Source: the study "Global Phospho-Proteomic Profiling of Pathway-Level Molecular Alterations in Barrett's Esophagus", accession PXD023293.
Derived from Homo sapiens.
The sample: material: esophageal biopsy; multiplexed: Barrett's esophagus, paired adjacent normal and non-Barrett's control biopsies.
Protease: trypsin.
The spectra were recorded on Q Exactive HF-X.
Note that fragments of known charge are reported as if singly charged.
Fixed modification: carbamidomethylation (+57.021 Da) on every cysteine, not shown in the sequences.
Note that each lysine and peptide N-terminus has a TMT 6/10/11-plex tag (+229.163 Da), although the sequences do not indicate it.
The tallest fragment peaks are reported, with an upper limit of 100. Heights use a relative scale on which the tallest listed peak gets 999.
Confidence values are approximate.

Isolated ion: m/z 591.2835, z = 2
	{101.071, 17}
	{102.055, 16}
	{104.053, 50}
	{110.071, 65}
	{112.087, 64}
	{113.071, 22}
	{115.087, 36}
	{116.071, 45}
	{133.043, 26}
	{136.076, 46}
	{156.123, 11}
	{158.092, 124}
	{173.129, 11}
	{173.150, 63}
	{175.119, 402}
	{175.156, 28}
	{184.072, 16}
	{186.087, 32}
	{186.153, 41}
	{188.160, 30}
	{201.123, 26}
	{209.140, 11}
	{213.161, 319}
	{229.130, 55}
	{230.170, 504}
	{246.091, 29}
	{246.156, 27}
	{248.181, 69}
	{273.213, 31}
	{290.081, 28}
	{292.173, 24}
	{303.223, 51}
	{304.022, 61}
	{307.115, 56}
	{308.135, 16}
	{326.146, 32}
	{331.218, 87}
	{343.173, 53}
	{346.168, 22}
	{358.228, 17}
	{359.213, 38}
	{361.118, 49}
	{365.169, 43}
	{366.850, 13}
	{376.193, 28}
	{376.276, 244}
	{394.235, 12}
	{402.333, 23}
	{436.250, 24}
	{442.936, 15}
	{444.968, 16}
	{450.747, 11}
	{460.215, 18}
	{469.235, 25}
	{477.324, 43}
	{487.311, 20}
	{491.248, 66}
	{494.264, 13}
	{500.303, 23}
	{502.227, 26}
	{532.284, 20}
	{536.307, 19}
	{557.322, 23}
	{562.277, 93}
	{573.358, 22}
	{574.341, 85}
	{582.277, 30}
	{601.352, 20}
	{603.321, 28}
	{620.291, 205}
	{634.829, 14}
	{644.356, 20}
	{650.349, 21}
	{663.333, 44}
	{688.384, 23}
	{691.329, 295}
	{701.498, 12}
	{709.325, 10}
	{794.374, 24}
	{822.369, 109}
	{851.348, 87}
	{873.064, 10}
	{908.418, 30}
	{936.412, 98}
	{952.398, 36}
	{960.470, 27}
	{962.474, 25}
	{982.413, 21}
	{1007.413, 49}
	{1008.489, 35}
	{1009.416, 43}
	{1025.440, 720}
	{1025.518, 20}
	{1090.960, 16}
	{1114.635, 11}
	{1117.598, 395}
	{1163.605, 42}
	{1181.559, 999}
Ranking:
  TCEAMNAR - 0.99
Modifications: only the fixed ones | Chemical formula: C43[13C]4H81N14[15N]O16S2 | Calculated monoisotopic mass: 1180.5532 Da | Mass error: -0.6 ppm | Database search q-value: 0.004 | Specificity: one end was not made by the enzyme | Order not shown by the fragments: none
Matched peaks: imm. E = 102.055; imm. M = 104.053; imm. R-NH3 = 112.087; imm. C(cam) = 133.043; y1-NH3 = 158.092; y1 = 175.119; y2-NH3 = 229.130; cleaved tag = 230.170; y2 = 246.156; a1 = 303.223; b1 = 331.218; y3-NH3 = 343.173; int. CEA = 361.118; b2 = 491.248; y5 = 562.277; p-H2O++ = 582.277; b3 = 620.291; a4 = 663.333; b4 = 691.329; a5 = 794.374; b5 = 822.369; y7 = 851.348; a6 = 908.418; b6 = 936.412; p = 1181.559